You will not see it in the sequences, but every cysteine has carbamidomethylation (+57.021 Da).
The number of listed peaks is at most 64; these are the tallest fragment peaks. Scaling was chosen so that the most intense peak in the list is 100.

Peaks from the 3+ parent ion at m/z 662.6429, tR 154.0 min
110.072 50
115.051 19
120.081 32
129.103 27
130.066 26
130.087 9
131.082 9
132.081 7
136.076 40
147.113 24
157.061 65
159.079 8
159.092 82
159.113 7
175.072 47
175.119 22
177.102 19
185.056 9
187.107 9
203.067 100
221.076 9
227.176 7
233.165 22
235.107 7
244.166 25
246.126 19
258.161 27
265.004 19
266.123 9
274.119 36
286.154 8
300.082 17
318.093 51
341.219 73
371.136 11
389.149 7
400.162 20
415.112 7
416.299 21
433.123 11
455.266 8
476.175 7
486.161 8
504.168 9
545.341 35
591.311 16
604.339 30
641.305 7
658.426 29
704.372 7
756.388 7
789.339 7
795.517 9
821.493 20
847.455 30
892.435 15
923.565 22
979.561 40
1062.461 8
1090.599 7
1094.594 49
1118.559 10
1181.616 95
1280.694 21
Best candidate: SDDDSWVSN[+0.9840]GTYLELRK
Confidence: 99%
Modified residues: deamidation on N9
Molecular formula: C85H128N22O33
Precursor error: +2.7 ppm
Explained intensity: 60%
Organism: Homo sapiens
Residues whose order the peaks leave open: S1-D2, S5-W6, G10-T11, L15-R16
Assigned peaks: y1-18 (129.103), y1-17 (130.087), int. GT-28 (131.082), immonium Y (136.076), y1 (147.113), int. GT (159.079), immonium W (159.092), int. VS-28 (159.113), a2 (175.072), b2-18 (185.056), int. VS (187.107), b2 (203.067), int. SW-28 (246.126), int. WV-28 (258.161), int. SW (274.119), int. WV (286.154), b3-18 (300.082), b3 (318.093), int. DSW-18 (371.136), int. DSW (389.149), b4-18 (415.112), y3 (416.299), b4 (433.123), y4 (545.341), y10^2 (591.311), y5 (658.426), y6 (821.493), y15^2 (892.435), y8 (979.561), y9 (1094.594), y10 (1181.616), y11 (1280.694)

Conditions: The sample comes from Homo sapiens. Sample conditions: strain: HEK293T; material: cells; method: Q Exactive, data-dependent MS/MS. The proteins were cleaved with trypsin. The spectra were recorded with HCD fragmentation.